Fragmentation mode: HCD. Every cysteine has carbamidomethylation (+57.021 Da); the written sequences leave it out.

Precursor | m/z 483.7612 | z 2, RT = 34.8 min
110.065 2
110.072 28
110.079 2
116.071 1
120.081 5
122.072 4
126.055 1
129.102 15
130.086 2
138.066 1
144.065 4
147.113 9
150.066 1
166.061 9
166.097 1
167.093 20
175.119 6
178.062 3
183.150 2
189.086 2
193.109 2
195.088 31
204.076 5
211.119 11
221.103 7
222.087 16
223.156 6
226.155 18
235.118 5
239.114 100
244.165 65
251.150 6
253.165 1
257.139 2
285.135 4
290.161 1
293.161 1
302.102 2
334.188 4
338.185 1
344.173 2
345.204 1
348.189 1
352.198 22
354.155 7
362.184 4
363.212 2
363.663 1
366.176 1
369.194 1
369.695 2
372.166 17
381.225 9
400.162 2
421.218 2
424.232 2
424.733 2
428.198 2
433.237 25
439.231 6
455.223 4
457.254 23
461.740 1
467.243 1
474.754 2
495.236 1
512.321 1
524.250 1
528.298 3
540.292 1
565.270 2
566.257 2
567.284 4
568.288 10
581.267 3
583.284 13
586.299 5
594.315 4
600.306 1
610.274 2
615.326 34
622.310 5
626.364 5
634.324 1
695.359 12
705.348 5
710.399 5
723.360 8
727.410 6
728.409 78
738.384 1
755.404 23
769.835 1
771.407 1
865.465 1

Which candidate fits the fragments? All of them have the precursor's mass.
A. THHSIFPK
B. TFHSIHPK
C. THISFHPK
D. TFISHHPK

(C)

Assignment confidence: 99%
Ions assigned: {"b2+": 239.114, "y6+": 728.409, "y2+": 244.165, "y5+": 615.326, "immonium H": 110.072, "y7++": 433.237, "b3+": 352.198, "y2-H2O+": 226.155, "SFH internal": 372.166, "y1-H2O+": 129.102, "a6+": 695.359, "a2+": 211.119, "b5-H2O+": 568.288, "y1+": 147.113, "y3+": 381.225, "b6+": 723.360, "b2-H2O+": 221.103, "SFH-H2O internal": 354.155, "b4+": 439.231, "HI internal": 251.150, "HI-CO internal": 223.156, "HP internal": 235.118, "y6-H2O+": 710.399, "immonium F": 120.081, "b6-H2O+": 705.348, "b5+": 586.299, "b3-H2O+": 334.188, "FH internal": 285.135, "b6++": 362.184, "y4+": 528.298, "y1-NH3+": 130.086, "FH-CO internal": 257.139, "b4-H2O+": 421.218, "precursor-H2O++": 474.754, "y7-H2O++": 424.232, "y3-H2O+": 363.212, "y7+": 865.465, "ISF internal": 348.189}